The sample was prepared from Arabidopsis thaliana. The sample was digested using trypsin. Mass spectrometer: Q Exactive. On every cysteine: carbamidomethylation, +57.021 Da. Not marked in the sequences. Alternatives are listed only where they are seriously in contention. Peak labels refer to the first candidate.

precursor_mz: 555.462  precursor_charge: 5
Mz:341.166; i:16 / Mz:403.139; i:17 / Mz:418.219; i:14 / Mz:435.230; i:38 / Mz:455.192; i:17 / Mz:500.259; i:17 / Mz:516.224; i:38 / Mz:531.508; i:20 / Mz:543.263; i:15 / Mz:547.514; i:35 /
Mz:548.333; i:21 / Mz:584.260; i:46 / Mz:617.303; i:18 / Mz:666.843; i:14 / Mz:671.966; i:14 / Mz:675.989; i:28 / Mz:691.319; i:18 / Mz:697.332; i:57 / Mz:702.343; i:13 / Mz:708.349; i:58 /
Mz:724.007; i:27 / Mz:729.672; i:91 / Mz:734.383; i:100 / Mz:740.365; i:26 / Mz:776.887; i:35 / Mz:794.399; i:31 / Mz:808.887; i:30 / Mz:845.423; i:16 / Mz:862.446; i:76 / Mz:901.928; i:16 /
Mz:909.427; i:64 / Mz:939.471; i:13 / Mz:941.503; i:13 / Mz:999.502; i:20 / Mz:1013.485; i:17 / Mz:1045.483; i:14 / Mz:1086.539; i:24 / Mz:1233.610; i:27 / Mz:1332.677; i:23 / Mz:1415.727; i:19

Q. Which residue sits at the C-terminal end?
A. Arginine, symbol R.

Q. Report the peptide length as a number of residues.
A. Number of residues: 24.

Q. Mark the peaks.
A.
mz,ion
435.230,y3
500.259,y8++
516.224,b5
617.303,y10++
666.843,y11++
697.332,y17+++
729.672,y18+++
734.383,y6
740.365,y12++
776.887,y13-CH4SO++
808.887,y13++
845.423,y7-NH3
862.446,y7
901.928,y14++
999.502,y8
1013.485,y17-CH4SO++
1045.483,y17++
1086.539,y9
1233.610,y10
1332.677,y11

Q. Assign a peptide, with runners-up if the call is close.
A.
1. ITADDAPGETWHM(+15.99)VFSHQGEIPYR | 99%